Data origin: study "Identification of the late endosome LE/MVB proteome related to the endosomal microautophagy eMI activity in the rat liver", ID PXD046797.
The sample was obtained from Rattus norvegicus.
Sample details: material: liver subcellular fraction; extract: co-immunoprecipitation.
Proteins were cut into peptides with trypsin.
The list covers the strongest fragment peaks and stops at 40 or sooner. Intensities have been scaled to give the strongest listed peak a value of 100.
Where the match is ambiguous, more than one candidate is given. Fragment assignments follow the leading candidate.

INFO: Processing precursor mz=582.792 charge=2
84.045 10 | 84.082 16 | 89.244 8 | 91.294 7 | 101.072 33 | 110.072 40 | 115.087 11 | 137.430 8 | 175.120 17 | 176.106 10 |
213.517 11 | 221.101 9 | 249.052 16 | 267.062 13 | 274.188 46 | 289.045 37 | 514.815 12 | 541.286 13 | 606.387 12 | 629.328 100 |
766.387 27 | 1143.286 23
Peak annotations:
  84.045 imm(E-18)
  101.072 imm(Q)
  110.072 imm(H)
  115.087 a2
  175.120 y1
  274.188 y2
  629.328 y5
  766.387 y6
Sequences that fit:
  AAQQHPEEVR (90%)
Formula: C48H77N17O17; Theoretical neutral mass: 1163.5683 Da; Matched intensity: 59%; Measured neutral mass: 1163.569 Da; Order not fixed by the main ion series: A1-Q4, P6-E8